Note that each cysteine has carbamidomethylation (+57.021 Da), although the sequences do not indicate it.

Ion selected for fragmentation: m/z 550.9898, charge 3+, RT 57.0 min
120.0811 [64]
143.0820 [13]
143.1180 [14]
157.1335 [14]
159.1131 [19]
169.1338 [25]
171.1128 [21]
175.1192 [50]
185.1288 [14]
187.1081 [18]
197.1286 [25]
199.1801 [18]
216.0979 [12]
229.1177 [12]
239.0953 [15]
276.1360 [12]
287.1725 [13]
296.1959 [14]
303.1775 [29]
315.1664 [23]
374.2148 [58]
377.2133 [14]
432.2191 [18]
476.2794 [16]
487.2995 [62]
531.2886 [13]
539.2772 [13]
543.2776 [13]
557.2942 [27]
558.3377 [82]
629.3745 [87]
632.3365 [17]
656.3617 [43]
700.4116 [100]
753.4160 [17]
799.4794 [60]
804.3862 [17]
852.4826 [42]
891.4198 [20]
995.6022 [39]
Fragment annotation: y(1) +R = 175.1192; y(2) +Q = 303.1775; y(3) +A = 374.2148; y(4) +L = 487.2995; y(5) +A = 558.3377; y(6) +A = 629.3745; y(7) +A = 700.4116; y(8) +V = 799.4794; y(10) +PV = 995.6022; b(2) +VS = 187.1081; b(4) +GA = 315.1664; b(6) +VE = 543.2776; b(7) +L = 656.3617; b(8) +P = 753.4160; b(9) +V = 852.4826; a(2) = 159.1131; a(4) = 287.1725; internal AA = 143.0820; internal AV-CO = 143.1180; internal AL-CO = 157.1335; internal PV-CO = 169.1338; internal AV = 171.1128; internal AL = 185.1288; internal PV = 197.1286; internal SGA = 216.0979; internal VE = 229.1177; internal PVV = 296.1959
Possible peptides:
1. VSGAVELPVVAAALAQR: 99%
Modified residues: none; Calculated mass: 1649.9465 Da; Precursor mass error: +0.7 ppm; Explained intensity: 78%; Bond coverage: 13 of 16; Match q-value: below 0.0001; Protein's organism: Frankia alni

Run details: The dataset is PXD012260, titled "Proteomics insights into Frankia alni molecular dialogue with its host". Sample organism: Frankia alni ACN14a. Conditions of this sample: strain: ACN14a. The enzyme used for digestion was trypsin. Run on Q Exactive.